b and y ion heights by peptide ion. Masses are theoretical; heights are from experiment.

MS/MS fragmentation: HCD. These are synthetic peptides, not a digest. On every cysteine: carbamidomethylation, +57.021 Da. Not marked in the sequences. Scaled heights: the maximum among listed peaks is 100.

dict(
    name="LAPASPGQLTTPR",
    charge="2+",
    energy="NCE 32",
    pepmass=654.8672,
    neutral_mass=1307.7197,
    productMz=[175.119, 185.128, 272.172, 282.181, 353.218, 373.219, 435.246, 440.250, 474.267, 478.762, 562.807, 587.351, 594.325, 598.325, 715.410, 772.431, 869.484, 956.516, 1027.553, 1124.606],
    intensity=[25.9, 12.7, 13.9, 10.8, 4.2, 7.9, 33.3, 11.6, 13.4, 24.1, 64.9, 12.6, 2.6, 9.7, 4.7, 13.5, 100.0, 41.3, 19.5, 15.3],
    ion=["y1", "b2", "y2", "b3", "b4", "y3", "y8 2+", "b5", "y4", "y9 2+", "y11 2+", "y5", "b7", "y12 2+", "y6", "y7", "y8", "y9", "y10", "y11"]
)

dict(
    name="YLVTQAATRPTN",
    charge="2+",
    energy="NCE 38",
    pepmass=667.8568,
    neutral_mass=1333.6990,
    productMz=[133.061, 234.108, 277.155, 331.161, 376.223, 477.271, 480.249, 487.262, 588.310, 659.347, 676.366, 730.384, 858.443, 959.490, 1004.552, 1058.559, 1171.643],
    intensity=[5.1, 3.5, 100.0, 21.4, 8.4, 4.1, 0.7, 10.4, 19.2, 39.0, 1.0, 56.4, 26.7, 61.5, 3.3, 28.1, 2.3],
    ion=["y1", "y2", "b2", "y3", "b3", "b4", "y9 2+", "y4", "y5", "y6", "b6", "y7", "y8", "y9", "b9", "y10", "y11"]
)

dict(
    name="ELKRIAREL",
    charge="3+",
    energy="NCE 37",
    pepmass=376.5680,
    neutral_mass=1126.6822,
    productMz=[132.102, 209.126, 243.134, 371.229, 379.238, 417.246, 434.280, 443.285, 488.283, 498.801, 499.827, 601.367],
    intensity=[32.4, 4.2, 35.1, 4.6, 35.8, 17.2, 16.7, 100.0, 74.8, 5.8, 14.0, 48.1],
    ion=["y1", "y3 2+", "b2", "b3", "y6 2+", "y3", "b7 2+", "y7 2+", "y4", "b8 2+", "y8 2+", "y5"]
)